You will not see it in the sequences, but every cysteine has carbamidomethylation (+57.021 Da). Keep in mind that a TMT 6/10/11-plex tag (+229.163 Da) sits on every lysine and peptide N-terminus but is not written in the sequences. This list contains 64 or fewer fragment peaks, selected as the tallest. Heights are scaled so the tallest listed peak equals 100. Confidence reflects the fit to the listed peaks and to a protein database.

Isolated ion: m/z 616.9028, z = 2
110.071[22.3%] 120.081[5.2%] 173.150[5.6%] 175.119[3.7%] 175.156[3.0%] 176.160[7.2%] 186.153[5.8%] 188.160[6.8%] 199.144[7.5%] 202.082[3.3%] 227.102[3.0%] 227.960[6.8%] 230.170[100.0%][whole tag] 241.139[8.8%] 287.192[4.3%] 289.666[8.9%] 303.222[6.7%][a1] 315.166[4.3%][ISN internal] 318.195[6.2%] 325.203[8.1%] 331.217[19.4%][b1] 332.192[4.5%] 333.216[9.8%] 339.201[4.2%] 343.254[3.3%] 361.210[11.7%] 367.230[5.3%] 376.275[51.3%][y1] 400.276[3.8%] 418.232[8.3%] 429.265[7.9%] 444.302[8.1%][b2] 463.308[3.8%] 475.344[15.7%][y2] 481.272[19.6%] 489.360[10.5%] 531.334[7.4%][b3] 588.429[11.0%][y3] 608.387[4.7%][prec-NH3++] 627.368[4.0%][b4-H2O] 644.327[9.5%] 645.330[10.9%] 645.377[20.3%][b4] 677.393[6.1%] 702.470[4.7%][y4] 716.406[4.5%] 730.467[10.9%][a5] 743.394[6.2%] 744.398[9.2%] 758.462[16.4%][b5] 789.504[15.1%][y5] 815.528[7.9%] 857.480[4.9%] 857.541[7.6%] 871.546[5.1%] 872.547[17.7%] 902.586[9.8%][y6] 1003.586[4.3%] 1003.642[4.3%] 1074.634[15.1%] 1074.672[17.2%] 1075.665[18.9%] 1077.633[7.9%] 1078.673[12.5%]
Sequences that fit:
* TISNIVK | 99%
Modifications: only the fixed ones; Calculated monoisotopic mass: 1231.7906 Da; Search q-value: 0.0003; Stretches of unproven order: none

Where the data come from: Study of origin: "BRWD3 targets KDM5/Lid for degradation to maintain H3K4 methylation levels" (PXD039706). Sample organism: Drosophila melanogaster. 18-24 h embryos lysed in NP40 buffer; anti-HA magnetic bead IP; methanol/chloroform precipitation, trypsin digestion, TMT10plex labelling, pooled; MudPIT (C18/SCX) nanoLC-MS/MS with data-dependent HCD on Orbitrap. Sample conditions: material: embryos; time: 18-24 h after egg laying; extract: anti-HA immunoprecipitation; mixed conditions: BRWD3-HA IP and Oregon-R control IP, 3 replicates each. Digestion protease: trypsin. Data were collected with HCD fragmentation on Orbitrap Fusion.